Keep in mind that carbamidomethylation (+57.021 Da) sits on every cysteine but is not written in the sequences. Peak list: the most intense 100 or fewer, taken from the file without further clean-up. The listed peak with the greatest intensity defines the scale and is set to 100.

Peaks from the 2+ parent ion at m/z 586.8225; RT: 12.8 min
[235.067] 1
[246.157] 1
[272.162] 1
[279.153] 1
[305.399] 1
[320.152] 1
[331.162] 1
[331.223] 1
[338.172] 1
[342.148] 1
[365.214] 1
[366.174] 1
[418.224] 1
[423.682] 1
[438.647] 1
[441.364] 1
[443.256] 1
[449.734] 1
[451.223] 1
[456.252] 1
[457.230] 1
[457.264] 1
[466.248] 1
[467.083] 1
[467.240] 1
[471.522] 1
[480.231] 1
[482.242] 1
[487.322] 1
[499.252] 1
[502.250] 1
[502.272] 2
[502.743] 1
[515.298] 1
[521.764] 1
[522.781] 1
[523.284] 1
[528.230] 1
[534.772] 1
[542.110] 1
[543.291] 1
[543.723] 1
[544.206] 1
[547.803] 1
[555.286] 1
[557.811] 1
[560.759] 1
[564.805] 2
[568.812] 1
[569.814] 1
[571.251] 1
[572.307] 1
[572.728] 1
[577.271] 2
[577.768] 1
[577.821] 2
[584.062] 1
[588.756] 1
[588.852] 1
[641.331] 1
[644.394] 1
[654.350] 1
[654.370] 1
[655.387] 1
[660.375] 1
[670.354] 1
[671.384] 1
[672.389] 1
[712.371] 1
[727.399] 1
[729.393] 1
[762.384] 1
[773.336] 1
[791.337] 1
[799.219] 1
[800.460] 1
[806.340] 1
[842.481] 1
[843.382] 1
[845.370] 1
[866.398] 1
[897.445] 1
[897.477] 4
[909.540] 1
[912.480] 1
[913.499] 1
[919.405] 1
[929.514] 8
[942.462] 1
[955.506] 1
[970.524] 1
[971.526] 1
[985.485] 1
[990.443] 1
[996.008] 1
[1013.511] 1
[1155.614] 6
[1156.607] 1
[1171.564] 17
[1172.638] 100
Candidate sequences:
  KDSLARPETR - highly likely, 90%
Chemical formula: C48H85N17O17
Calculated mass: 1171.6309 Da
Precursor mass error: -0.4 ppm
Backbone bonds with an ion: 6 of 9
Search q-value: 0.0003
Source protein: Parvulin-like PPIase (CCNA_01971, A0A0H3C975)
Position in protein: 268-277
Stretches of unproven order: A5-R6, P7-E8, T9-R10
Ions assigned:
| m/z | ion |
|---|---|
| 331.162 | b3 |
| 456.252 | y8-18^2 |
| 502.272 | y4 |
| 522.781 | y9^2 |
| 523.284 | y9^2 13C |
| 577.821 | precursor-18^2 |
| 641.331 | y5-17 |
| 654.350 | b6-17 |
| 671.384 | b6 |
| 712.371 | y6-17 |
| 729.393 | y6 |
| 842.481 | y7 |
| 897.477 | b8 |
| 912.480 | y8-17 |
| 929.514 | y8 |
| 1172.638 | precursor |

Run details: Derived from Caulobacter vibrioides NA1000. Recorded for this sample: strain: NA1000; material: whole cells. The enzyme used for digestion was trypsin. Note that the instrument was timsTOF Pro.